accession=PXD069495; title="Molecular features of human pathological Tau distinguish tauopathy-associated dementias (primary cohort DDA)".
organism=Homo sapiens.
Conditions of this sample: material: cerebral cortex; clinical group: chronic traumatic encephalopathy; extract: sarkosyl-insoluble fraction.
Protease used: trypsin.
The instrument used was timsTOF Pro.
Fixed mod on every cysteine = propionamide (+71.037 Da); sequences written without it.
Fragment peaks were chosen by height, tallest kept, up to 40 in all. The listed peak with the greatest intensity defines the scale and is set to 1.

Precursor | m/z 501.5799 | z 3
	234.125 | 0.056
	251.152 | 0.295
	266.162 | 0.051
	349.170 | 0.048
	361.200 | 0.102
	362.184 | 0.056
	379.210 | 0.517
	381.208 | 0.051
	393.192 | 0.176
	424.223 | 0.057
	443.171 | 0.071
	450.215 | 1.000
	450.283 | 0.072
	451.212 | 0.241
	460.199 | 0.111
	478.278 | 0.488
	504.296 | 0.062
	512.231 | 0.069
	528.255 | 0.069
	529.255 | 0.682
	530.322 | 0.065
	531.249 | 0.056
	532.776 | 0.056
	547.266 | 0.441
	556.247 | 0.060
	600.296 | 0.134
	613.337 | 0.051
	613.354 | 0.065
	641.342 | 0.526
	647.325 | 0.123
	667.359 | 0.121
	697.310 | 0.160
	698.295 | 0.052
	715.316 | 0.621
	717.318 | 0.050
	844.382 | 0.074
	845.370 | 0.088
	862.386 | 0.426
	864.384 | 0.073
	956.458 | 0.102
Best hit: unidentified
Observed mass: 1501.718 Da